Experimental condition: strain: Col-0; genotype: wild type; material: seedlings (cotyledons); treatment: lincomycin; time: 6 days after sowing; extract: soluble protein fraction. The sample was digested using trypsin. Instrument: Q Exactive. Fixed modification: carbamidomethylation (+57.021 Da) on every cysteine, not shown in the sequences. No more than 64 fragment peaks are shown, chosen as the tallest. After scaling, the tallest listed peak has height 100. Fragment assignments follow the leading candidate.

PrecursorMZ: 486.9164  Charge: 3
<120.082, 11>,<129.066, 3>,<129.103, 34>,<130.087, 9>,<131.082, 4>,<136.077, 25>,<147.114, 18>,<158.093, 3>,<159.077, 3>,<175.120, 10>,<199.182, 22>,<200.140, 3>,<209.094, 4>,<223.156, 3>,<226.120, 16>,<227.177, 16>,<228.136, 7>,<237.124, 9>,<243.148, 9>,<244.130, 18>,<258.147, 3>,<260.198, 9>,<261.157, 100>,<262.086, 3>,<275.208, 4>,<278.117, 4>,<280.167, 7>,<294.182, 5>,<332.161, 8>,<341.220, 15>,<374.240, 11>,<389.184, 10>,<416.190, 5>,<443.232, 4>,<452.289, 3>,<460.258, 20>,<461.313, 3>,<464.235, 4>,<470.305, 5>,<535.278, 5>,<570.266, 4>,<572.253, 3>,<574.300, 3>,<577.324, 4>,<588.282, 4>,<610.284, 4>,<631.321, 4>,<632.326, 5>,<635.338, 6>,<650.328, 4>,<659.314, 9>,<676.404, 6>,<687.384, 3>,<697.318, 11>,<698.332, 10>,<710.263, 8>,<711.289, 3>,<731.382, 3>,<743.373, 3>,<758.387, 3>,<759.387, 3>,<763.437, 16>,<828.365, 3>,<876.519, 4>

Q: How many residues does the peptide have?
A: It contains 14 residues.

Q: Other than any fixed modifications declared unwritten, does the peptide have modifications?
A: Yes, it bears oxidation on M3.

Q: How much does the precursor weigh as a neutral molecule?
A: The calculation (m/z − 1.00728) × 3 returns 1457.727 Da.

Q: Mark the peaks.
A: y1-H2O (129.103); y1-NH3 (130.087); a2 (131.082); Imm-Y (136.077); y1 (147.114); b2 (159.077); y2 (275.208); a3 (278.117); y4 (461.313); y11++ (577.324); y6 (676.404); y7 (763.437); y8 (876.519)

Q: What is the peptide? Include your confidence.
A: ASM[Oxidation]GGYISSQSVKK [near certain]

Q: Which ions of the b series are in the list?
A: b2.

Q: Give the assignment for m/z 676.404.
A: The ion at m/z 676.404 is y6, corresponding to the last 6 residues (SQSVKK), charge 1+.

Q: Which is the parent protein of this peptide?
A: Proteasome subunit beta type-5-A (PBE1, O23717), residues 77 to 90; it is shared, with other genes numbering 3.

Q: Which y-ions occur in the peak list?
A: y1, y2, y4, y6, y7, y8 and y11.